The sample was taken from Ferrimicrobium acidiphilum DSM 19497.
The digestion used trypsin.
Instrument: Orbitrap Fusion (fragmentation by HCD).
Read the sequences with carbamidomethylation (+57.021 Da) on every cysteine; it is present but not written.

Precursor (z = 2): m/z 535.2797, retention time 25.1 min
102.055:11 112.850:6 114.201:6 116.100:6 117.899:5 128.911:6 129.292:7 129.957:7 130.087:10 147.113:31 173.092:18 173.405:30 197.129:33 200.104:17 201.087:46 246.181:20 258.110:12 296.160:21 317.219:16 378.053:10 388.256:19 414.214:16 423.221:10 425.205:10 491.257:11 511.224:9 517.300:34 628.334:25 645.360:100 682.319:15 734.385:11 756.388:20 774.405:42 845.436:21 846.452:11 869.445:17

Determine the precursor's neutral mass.
The neutral mass is 1068.545 Da, from (m/z − 1.00728) × 2.

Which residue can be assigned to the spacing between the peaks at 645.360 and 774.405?
Observed difference: 129.045. Matching residue: glutamate (E). Residue mass: 129.043.

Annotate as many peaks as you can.
147.113,y1 +K
246.181,y2 +V
317.219,y3 +A
388.256,y4 +A
517.300,y5 +E
645.360,y6 +Q
774.405,y7 +E
845.436,y8 +A
423.221,y8 2+
296.160,b3 +[Gln->pyro-Glu]-QIA
425.205,b4 +E
130.087,y1-NH3
628.334,y6-NH3
756.388,y7-H2O
414.214,y8-H2O 2+
197.129,a2
173.092,int AE-CO
201.087,int AE
258.110,int EQ
102.055,E immonium

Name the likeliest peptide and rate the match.
[Gln->pyro-Glu]-QIAEQEAAVK
Match confidence: 99%